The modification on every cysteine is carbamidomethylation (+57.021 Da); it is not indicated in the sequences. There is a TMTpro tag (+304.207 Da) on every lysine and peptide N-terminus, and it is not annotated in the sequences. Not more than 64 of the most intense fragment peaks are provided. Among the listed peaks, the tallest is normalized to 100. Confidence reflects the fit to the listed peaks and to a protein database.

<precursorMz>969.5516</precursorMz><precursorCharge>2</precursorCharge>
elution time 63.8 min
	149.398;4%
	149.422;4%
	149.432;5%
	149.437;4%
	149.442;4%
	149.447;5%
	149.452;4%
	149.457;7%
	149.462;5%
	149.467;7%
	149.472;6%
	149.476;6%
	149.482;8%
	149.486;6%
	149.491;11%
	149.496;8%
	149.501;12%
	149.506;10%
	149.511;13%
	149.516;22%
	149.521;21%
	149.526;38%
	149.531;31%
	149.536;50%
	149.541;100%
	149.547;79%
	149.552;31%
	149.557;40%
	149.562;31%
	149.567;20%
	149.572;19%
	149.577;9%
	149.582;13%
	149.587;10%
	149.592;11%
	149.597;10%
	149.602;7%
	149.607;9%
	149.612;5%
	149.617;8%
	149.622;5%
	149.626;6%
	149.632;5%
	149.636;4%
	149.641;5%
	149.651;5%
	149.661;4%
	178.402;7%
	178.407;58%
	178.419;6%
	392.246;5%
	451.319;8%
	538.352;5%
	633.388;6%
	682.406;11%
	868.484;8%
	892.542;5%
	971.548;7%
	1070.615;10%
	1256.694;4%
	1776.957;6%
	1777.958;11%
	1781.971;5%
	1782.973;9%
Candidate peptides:
#1 SIQAD(-18.01)GLVWGSSK (very low)
Fragment matches:
451.319 → y1
538.352 → y2
682.406 → y4
868.484 → y5
392.246 → b1
633.388 → b3
971.548 → b7
1070.615 → b8
1256.694 → b9

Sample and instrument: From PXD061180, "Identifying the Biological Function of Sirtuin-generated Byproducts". The material is from Homo sapiens. Experimental condition: strain: HCT116; material: cell lysate; extract: soluble fraction after 48-58 °C heat gradient; multiplexed treatments: water control, O-acetyl-ADP-ribose, ADP-ribose, nicotinamide, NAD, AMP (1 mM each). Proteins were digested with trypsin. Instrument: Orbitrap Fusion Lumos; fragmentation: HCD.